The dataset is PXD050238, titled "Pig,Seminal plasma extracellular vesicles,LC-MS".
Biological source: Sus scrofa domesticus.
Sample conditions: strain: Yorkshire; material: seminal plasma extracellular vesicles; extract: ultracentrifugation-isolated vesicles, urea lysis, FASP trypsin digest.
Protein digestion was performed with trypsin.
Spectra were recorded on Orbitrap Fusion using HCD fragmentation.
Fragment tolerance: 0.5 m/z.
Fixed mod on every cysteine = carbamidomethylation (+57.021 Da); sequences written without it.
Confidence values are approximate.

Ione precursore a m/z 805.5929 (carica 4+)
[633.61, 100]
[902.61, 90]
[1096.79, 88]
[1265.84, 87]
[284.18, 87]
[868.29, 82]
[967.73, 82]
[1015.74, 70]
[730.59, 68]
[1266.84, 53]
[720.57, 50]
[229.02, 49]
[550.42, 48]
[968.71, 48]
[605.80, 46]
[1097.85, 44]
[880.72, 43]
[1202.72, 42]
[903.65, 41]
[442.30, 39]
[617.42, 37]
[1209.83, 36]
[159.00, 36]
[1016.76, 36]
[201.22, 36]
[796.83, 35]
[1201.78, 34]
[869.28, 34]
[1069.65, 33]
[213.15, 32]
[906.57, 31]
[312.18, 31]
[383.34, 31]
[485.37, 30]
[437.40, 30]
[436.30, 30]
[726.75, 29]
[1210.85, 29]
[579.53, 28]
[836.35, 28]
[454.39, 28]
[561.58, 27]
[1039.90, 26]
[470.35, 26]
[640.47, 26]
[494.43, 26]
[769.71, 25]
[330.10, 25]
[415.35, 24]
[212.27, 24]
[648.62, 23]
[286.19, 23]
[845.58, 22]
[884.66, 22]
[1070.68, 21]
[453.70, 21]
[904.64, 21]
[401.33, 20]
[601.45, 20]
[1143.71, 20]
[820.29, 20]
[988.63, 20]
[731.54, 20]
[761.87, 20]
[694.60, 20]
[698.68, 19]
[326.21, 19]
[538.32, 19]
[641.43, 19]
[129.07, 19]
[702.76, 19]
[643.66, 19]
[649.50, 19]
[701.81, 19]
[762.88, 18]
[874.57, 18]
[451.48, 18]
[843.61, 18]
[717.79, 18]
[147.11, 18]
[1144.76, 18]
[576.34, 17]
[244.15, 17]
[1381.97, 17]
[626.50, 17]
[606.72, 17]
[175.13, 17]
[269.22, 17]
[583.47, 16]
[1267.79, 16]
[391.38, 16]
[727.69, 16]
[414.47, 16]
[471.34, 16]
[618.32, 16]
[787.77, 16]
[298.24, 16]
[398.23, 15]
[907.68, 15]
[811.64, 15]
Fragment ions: 583.47 y4, 640.47 y5, 906.57 y7, 1069.65 y8, 1265.84 y10, 633.61 y10^2, 726.75 y11^2, 868.29 y14^2, 617.42 b5, 730.59 b6, 845.58 b7, 902.61 b8, 1015.74 b9, 1143.71 b10, 618.32 b5+i, 731.54 b6+i, 903.65 b8+i, 907.68 y7+i, 1016.76 b9+i, 1070.68 y8+i, 1144.76 b10+i, 1266.84 y10+i
Best candidate: GFCHDLN[Deamidated]GIQGGNNPDAWPVYHEGCM[Oxidation]EK (85%)
Modified residues: deamidation on N7 and oxidation on M26
Chemical formula: C137H195N39O46S3
Calculated mass: 3218.3281 Da
Mass error: +4.5 ppm
Intensity explained: 30%
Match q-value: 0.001
Measured neutral mass: 3218.342 Da
Residues whose order the peaks leave open: G1-D5, G11-N14, P15-A17, P19-V20, H22-E23, C25-K28